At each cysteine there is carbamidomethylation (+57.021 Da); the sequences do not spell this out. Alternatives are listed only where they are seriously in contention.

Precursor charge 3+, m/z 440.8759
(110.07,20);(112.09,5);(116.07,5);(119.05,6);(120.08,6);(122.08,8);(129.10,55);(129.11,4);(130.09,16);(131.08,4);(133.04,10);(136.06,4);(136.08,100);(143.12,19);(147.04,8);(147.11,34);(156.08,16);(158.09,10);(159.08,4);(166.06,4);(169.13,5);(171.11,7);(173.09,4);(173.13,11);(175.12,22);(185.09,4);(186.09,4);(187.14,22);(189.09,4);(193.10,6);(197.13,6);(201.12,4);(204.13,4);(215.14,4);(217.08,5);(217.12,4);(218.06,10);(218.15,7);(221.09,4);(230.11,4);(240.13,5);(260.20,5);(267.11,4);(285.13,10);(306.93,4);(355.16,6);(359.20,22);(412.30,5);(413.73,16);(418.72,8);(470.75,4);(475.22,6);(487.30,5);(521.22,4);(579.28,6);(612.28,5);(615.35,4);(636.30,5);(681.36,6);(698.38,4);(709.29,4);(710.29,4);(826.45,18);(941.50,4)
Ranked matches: {"YGCNPNQKPSR": 0.99}
Precursor error: +1.4 ppm | Stretches of unproven order: P5-N6, P9-S10
Ions assigned: 175.12 is y1; 359.20 is y3; 487.30 is y4; 615.35 is y5; 826.45 is y7; 413.73 is y7²⁺; 470.75 is y8²⁺; 579.28 is y10²⁺; 221.09 is b2; 158.09 is y1-NH3; 521.22 is b9-H2O²⁺; 193.10 is a2; 112.09 is imm. R-NH3; 129.11 is imm. R; 133.04 is imm. C(cam); 136.08 is imm. Y

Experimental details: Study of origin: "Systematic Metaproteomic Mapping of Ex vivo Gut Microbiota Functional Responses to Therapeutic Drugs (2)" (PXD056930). The sample: organism: human gut metagenome; material: feces (ex vivo cultured gut microbiota). Protein digestion was performed with trypsin. Instrument = Orbitrap Exploris 480; fragmentation = HCD.